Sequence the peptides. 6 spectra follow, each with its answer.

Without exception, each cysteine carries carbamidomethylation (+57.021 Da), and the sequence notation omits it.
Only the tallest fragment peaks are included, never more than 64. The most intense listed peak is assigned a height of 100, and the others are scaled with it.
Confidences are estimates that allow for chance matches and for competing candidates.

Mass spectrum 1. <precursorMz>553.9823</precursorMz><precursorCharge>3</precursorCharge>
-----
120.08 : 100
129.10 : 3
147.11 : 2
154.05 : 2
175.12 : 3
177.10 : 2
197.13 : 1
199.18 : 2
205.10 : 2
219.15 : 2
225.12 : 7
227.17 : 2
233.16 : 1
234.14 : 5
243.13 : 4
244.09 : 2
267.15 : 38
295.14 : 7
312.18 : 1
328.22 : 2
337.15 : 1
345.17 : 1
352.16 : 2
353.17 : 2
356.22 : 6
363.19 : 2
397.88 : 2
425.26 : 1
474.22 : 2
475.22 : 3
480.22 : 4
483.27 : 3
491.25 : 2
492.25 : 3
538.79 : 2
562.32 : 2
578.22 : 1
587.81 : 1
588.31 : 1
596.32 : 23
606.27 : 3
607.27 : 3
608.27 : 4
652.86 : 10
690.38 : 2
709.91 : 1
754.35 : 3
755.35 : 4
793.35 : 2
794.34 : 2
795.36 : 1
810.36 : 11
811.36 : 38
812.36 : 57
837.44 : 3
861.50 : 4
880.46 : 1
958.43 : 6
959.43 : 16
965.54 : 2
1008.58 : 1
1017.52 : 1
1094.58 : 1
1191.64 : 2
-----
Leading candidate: (ac)-SLIIPEKFQHIHR (99%)
Cleavages seen: 11 of 12; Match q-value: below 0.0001
Ion assignments:
175.12  y1 +R
312.18  y2 +H
425.26  y3 +I
562.32  y4 +H
690.38  y5 +Q
837.44  y6 +F
965.54  y7 +K
483.27  y7(2+)
1094.58  y8 +E
1191.64  y9 +P
596.32  y9(2+)
652.86  y10(2+) +I
243.13  b2 +(ac)-SL
356.22  b3 +I
538.79  y8-H2O(2+)
587.81  y9-NH3(2+)
225.12  b2-H2O
328.22  a3
199.18  int LI-CO
227.17  int LI
120.08  immonium F
588.31  y9-NH3(2+) M+1

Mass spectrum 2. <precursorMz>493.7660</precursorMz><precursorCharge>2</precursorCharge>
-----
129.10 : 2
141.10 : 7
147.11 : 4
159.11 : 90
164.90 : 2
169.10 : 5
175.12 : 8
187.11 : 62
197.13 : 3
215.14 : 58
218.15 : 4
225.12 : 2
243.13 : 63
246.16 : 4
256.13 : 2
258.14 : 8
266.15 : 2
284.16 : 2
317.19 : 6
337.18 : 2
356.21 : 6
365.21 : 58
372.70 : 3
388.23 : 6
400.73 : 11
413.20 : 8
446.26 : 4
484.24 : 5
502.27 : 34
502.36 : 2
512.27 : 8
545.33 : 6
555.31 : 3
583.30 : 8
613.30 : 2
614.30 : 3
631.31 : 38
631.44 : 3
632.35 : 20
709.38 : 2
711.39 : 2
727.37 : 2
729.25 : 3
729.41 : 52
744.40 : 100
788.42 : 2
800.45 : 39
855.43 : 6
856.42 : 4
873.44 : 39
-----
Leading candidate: IELENAAAR (99%)
Cleavages seen: 8 of 8; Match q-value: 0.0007
Ion assignments:
175.12  y1 +R
246.16  y2 +A
317.19  y3 +A
388.23  y4 +A
502.27  y5 +N
631.31  y6 +E
744.40  y7 +L
372.70  y7(2+)
873.44  y8 +E
243.13  b2 +IE
356.21  b3 +L
613.30  y6-H2O
727.37  y7-NH3
855.43  y8-H2O
225.12  b2-H2O
215.14  a2

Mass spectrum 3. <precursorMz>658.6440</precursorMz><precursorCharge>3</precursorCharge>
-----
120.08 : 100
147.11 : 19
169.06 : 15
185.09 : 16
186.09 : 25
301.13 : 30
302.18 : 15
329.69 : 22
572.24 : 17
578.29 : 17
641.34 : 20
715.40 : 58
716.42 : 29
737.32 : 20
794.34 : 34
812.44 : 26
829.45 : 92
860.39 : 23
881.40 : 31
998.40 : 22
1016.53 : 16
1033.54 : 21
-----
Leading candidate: HYTSTFGM(ox)GFNGPSVTVR (90%)
Cleavages seen: 8 of 17; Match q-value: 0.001
Ion assignments:
329.69  y6(2+)
715.40  y7 +G
829.45  y8 +N
1033.54  y10 +GF
301.13  b2 +HY
737.32  b6
794.34  b7 +G
998.40  b9 +M(ox)G
812.44  y8-NH3
572.24  b5-H2O
185.09  int PS
120.08  immonium F

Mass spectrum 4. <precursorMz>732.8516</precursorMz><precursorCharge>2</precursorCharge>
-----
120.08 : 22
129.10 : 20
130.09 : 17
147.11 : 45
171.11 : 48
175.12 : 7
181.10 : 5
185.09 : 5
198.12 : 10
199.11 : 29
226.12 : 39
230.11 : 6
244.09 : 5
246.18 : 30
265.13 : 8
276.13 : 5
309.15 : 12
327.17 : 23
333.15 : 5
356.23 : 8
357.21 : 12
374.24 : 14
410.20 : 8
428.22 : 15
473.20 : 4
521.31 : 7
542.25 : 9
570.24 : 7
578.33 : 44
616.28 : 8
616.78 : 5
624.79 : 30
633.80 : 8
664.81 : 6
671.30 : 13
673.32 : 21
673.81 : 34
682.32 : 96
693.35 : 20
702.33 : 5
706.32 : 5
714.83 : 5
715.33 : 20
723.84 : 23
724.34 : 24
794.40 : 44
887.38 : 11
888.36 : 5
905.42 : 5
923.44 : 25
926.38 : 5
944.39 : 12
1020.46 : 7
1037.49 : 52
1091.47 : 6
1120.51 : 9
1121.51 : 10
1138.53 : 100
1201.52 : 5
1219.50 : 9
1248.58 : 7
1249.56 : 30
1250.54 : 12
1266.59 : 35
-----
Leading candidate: TPQTNETDGFQVK (99%)
Cleavages seen: 12 of 12; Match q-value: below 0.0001
Ion assignments:
147.11  y1 +K
246.18  y2 +V
374.24  y3 +Q
521.31  y4 +F
578.33  y5 +G
693.35  y6 +D
794.40  y7 +T
923.44  y8 +E
1037.49  y9 +N
1138.53  y10 +T
1266.59  y11 +Q
633.80  y11(2+)
682.32  y12(2+) +P
199.11  b2 +TP
327.17  b3 +Q
428.22  b4 +T
542.25  b5 +N
671.30  b6 +E
944.39  b9 +TDG
1091.47  b10 +F
1219.50  b11 +Q
129.10  y1-H2O
130.09  y1-NH3
356.23  y3-H2O
357.21  y3-NH3
1020.46  y9-NH3
1121.51  y10-NH3
1248.58  y11-H2O
1249.56  y11-NH3
624.79  y11-H2O(2+)
673.32  y12-H2O(2+)
673.81  y12-NH3(2+)
181.10  b2-H2O
309.15  b3-H2O
410.20  b4-H2O
926.38  b9-H2O
1201.52  b11-H2O
171.11  a2
723.84  p-H2O(2+)
724.34  p-NH3(2+)
198.12  int PQ-CO
226.12  int PQ
230.11  int QT
244.09  int NE
276.13  int FQ
333.15  int GFQ
473.20  int QTNE
120.08  immonium F

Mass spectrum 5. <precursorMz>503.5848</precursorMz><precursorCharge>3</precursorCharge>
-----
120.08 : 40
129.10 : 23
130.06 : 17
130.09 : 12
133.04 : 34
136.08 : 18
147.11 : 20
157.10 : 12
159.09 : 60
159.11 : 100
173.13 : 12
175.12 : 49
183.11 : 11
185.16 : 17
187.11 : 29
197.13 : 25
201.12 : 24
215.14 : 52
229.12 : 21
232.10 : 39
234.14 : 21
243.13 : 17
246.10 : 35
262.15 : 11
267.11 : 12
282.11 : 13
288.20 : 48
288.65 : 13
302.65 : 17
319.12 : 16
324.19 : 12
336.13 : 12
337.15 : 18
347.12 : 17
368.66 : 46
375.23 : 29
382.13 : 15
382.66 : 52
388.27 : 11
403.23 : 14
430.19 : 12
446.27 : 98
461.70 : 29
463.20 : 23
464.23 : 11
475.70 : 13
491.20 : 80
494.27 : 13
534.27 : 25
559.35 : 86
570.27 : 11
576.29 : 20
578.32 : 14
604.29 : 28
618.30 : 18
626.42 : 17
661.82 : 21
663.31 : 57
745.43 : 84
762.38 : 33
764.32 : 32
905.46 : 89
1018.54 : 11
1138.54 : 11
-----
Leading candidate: HESHICWLALSR (99%)
Cleavages seen: 10 of 11; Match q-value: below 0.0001
Ion assignments:
175.12  y1 +R
262.15  y2 +S
375.23  y3 +L
446.27  y4 +A
559.35  y5 +L
745.43  y6 +W
905.46  y7 +C
1018.54  y8 +I
578.32  y9(2+) +H
267.11  b2 +HE
491.20  b4 +SH
246.10  b4(2+)
604.29  b5 +I
302.65  b5(2+)
764.32  b6 +C
382.66  b6(2+)
475.70  b7(2+) +W
336.13  b3-H2O
463.20  a4
576.29  a5
173.13  int LS-CO
183.11  int LS-H2O
201.12  int LS
319.12  int CW-CO
347.12  int CW
133.04  immonium C(cam)
159.09  immonium W

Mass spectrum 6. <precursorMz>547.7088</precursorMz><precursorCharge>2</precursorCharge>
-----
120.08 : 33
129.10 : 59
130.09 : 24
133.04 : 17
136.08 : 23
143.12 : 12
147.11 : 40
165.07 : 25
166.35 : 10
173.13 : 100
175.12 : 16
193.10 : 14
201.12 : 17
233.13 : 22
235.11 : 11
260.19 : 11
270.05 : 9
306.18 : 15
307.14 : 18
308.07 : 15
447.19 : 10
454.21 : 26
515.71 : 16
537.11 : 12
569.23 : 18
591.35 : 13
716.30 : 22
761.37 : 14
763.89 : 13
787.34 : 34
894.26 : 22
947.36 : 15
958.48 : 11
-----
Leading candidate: M(ox)CAFDFCK (99%)
Cleavages seen: 7 of 7; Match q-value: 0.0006
Ion assignments:
147.11  y1 +K
307.14  y2 +C
454.21  y3 +F
569.23  y4 +D
716.30  y5 +F
787.34  y6 +A
947.36  y7 +C
308.07  b2 +M(ox)C
129.10  y1-H2O
130.09  y1-NH3
515.71  p-CH4SO(2+)
120.08  immonium F
133.04  immonium C(cam)

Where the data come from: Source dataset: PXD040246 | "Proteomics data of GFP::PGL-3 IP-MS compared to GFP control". The specimen is from Caenorhabditis elegans. Sample details: material: embryos; treatment: heat stress (26 °C); extract: GFP-Trap immunoprecipitation. enzyme=trypsin. Mass spectrometer Orbitrap Exploris 480, fragmentation HCD.